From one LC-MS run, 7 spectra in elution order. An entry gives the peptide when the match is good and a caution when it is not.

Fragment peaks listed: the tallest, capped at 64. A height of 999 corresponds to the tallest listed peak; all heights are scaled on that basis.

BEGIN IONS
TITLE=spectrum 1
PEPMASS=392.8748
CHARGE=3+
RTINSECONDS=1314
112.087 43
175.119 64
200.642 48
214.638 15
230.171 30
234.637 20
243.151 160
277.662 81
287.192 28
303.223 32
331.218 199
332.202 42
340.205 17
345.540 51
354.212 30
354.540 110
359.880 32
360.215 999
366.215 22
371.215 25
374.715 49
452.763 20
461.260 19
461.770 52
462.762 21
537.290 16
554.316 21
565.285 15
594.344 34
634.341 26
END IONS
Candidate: (+229.16)-TPPS(+79.97)PGRR 0.98
PTMs: a TMT 6/10/11-plex tag on the N-terminus and phosphorylation on S4
Assigned peaks:
  175.119 y1
  243.151 y4++
  331.218 b1
  371.215 y3-NH3
  234.637 y4-NH3++
  554.316 y5-H3PO4
  277.662 y5-H3PO4++
  374.715 y7-H3PO4++
  594.344 b4-H3PO4
  452.763 b7-H3PO4++
  303.223 a1
  360.215 p-H3PO4+++
  112.087 R-NH3 immonium
  230.171 tag ion

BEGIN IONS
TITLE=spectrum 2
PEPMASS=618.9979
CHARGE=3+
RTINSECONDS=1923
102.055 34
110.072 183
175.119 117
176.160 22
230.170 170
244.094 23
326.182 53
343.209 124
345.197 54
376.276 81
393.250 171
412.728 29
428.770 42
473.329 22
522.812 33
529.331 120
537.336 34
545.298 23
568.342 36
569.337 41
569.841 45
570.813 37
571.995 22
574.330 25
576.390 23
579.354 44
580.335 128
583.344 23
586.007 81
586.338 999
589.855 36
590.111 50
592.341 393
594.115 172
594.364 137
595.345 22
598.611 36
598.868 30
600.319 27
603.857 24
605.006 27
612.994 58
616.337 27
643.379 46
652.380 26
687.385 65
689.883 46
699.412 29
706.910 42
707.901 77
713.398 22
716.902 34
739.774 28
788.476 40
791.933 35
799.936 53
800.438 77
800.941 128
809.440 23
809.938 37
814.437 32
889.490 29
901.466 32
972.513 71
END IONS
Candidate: (+229.16)-DK(+229.16)T(+79.97)ASTIQEPAR 0.99
PTMs: a TMT 6/10/11-plex tag on the N-terminus, a TMT 6/10/11-plex tag on K2 and phosphorylation on T3
Assigned peaks:
  175.119 y1
  343.209 y3
  600.319 y5
  713.398 y6
  814.437 y7
  901.466 y8
  972.513 y9
  345.197 b1
  326.182 y3-NH3
  706.910 y11-H3PO4++
  393.250 b3-H3PO4++
  428.770 b4-H3PO4++
  522.812 b6-H3PO4++
  579.354 b7-H3PO4++
  643.379 b8-H3PO4++
  707.901 b9-H3PO4++
  791.933 b11-H3PO4++
  586.338 p-H3PO4+++
  612.994 p-H2O+++
  102.055 E immonium
  230.170 tag ion

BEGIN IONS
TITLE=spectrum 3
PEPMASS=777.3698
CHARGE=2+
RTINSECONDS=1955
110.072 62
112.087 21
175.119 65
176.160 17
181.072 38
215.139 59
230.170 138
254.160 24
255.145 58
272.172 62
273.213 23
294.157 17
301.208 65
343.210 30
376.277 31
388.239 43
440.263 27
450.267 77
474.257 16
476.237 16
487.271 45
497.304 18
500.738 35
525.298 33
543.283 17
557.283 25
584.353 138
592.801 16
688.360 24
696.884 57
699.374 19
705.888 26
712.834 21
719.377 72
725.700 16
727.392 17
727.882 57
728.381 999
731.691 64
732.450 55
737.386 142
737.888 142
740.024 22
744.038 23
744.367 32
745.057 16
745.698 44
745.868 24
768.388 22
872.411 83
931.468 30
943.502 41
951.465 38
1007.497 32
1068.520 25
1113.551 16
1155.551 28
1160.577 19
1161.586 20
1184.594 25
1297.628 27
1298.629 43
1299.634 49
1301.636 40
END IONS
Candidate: (+229.16)-ASHYS(+79.97)DQLAPR 0.99
PTMs: a TMT 6/10/11-plex tag on the N-terminus and phosphorylation on S5
Assigned peaks:
  175.119 y1
  272.172 y2
  343.210 y3
  584.353 y5
  699.374 y6
  301.208 b1
  388.239 b2
  525.298 b3
  688.360 b4
  254.160 y2-H2O
  255.145 y2-NH3
  931.468 y8-H3PO4
  1068.520 y9-H3PO4
  1155.551 y10-H3PO4
  872.411 b6-H3PO4
  500.738 b7-H3PO4++
  1113.551 b8-H3PO4
  557.283 b8-H3PO4++
  1184.594 b9-H3PO4
  592.801 b9-H3PO4++
  273.213 a1
  497.304 a3
  728.381 p-H3PO4++
  110.072 H immonium
  112.087 R-NH3 immonium
  230.170 tag ion

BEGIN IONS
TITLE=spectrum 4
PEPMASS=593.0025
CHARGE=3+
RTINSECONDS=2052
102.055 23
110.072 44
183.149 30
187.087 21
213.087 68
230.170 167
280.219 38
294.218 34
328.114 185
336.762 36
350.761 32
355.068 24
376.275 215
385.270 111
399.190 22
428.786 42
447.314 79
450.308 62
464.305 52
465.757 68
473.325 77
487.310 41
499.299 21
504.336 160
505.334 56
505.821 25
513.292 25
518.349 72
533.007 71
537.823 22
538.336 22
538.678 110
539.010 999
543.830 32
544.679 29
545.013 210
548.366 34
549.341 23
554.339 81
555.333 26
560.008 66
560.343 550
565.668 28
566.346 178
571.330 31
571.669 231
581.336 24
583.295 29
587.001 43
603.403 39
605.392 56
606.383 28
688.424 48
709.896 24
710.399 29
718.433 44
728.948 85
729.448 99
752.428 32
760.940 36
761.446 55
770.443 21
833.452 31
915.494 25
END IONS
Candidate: (+229.16)-K(+229.16)LS(+79.97)SAM(+15.99)SAAK(+229.16) 0.90; or (+229.16)-K(+229.16)LSS(+79.97)AM(+15.99)SAAK(+229.16) 0.05
PTMs: a TMT 6/10/11-plex tag on the N-terminus, a TMT 6/10/11-plex tag on K1, phosphorylation on S3, oxidation on M6 and a TMT 6/10/11-plex tag on K10
Assigned peaks (best match):
  376.275 y1
  447.314 y2
  518.349 y3
  605.392 y4
  752.428 y5
  294.218 b1++
  350.761 b2++
  513.292 b5++
  688.424 y5-CH4SO
  385.270 b3-H3PO4++
  428.786 b4-H3PO4++
  464.305 b5-H3PO4++
  537.823 b6-H3PO4++
  581.336 b7-H3PO4++
  560.343 p-H3PO4+++
  571.669 p-CH4SO+++
  587.001 p-H2O+++
  230.170 tag ion

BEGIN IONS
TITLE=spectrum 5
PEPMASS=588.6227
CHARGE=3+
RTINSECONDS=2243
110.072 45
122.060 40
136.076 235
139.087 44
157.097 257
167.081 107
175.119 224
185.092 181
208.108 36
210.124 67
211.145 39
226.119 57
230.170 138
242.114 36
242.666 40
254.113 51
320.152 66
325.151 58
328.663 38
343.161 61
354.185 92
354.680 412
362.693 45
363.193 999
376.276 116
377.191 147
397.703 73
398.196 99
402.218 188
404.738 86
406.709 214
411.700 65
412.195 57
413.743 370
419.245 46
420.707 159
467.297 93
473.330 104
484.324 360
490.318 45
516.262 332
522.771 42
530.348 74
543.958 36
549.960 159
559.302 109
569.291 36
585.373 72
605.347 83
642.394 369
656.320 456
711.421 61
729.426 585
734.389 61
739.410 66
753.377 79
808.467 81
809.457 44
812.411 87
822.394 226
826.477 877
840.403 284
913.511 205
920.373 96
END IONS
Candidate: (+229.16)-GDNAS(+79.97)PSPSGTPLVR 0.99
PTMs: a TMT 6/10/11-plex tag on the N-terminus and phosphorylation on S5
Assigned peaks:
  175.119 y1
  484.324 y4
  242.666 y4++
  585.373 y5
  642.394 y6
  729.426 y7
  826.477 y8
  413.743 y8++
  913.511 y9
  402.218 b2
  516.262 b3
  467.297 y4-NH3
  711.421 y7-H2O
  808.467 y8-H2O
  809.457 y8-NH3
  404.738 y8-H2O++
  569.291 b4-H2O
  656.320 b5-H3PO4
  753.377 b6-H3PO4
  840.403 b7-H3PO4
  920.373 b7-H2O
  157.097 internal PS-CO
  167.081 internal PS-H2O
  185.092 internal PS
  211.145 internal PL
  242.114 internal PSG
  343.161 internal PSGT
  230.170 tag ion

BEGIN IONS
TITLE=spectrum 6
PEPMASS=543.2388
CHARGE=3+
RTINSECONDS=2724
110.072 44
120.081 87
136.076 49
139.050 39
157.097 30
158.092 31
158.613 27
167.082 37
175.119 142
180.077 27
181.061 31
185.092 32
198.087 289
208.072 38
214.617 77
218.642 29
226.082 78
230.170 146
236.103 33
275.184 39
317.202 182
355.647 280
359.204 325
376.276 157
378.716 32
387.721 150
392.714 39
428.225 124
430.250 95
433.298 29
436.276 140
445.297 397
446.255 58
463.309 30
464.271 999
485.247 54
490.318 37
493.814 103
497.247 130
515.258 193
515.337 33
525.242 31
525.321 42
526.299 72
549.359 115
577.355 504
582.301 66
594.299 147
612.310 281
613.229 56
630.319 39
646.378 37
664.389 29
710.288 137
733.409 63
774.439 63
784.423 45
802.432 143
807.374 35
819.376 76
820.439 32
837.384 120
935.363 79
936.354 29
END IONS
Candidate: (+229.16)-SFISSS(+79.97)PSS(+79.97)PSR 0.65; or (+229.16)-SFISS(+79.97)SPSS(+79.97)PSR 0.30
Assigned peaks (best match):
  175.119 y1
  359.204 y3
  613.229 y5
  710.288 y6
  355.647 y6++
  317.202 b1
  464.271 b2
  577.355 b3
  664.389 b4
  158.092 y1-NH3
  428.225 y4-H3PO4
  214.617 y4-H3PO4++
  515.258 y5-H3PO4
  612.310 y6-H3PO4
  646.378 b4-H2O
  733.409 b5-H2O
  820.439 b6-H3PO4
  436.276 a2
  549.359 a3
  157.097 internal PS-CO
  167.082 internal PS-H2O
  185.092 internal PS
  120.081 F immonium
  230.170 tag ion

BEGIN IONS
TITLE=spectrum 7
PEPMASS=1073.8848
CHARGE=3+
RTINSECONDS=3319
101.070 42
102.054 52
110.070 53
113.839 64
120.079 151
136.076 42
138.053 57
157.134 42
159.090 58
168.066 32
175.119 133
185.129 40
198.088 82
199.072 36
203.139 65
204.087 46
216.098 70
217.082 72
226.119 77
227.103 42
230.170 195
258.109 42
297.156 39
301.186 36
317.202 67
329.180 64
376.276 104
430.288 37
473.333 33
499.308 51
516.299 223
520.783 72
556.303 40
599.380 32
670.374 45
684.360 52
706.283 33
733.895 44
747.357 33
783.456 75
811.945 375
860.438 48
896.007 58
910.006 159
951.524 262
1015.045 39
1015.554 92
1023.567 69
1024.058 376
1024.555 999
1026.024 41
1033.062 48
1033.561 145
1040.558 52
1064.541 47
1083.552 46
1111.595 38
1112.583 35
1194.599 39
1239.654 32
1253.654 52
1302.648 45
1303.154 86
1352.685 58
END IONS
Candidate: (+229.16)-GTQPGLQEAQQVRPVT(+79.97)PSGFSEVVGSALA 0.85
PTMs: a TMT 6/10/11-plex tag on the N-terminus and phosphorylation on T16
Assigned peaks:
  203.139 y2
  516.299 b3
  670.374 b5
  783.456 b6
  1040.558 b8
  1111.595 b9
  1239.654 b10
  811.945 b13++
  910.006 b15++
  1194.599 b20++
  1302.648 b22++
  185.129 y2-H2O
  951.524 b16-H3PO4++
  1083.552 b18-H2O++
  1253.654 b22-H3PO4++
  198.088 internal GSA-H2O
  216.098 internal GSA
  329.180 internal GSAL
  101.070 Q immonium
  102.054 E immonium
  120.079 F immonium
  230.170 tag ion
  1303.154 b22++ 13C

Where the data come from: The sample is from Mus musculus. The study maps protein phosphorylation in mouse liver at day 5 after partial hepatectomy, the termination phase of liver regeneration. It compares this with control liver. Samples were TMT-labelled and pooled, fractionated by high-pH reverse-phase chromatography, and phosphopeptides were enriched before LC-MS/MS. Sample details: material: liver; extract: phosphopeptides (IMAC enrichment). For digestion, trypsin was used. Measured on Q Exactive Plus (HCD).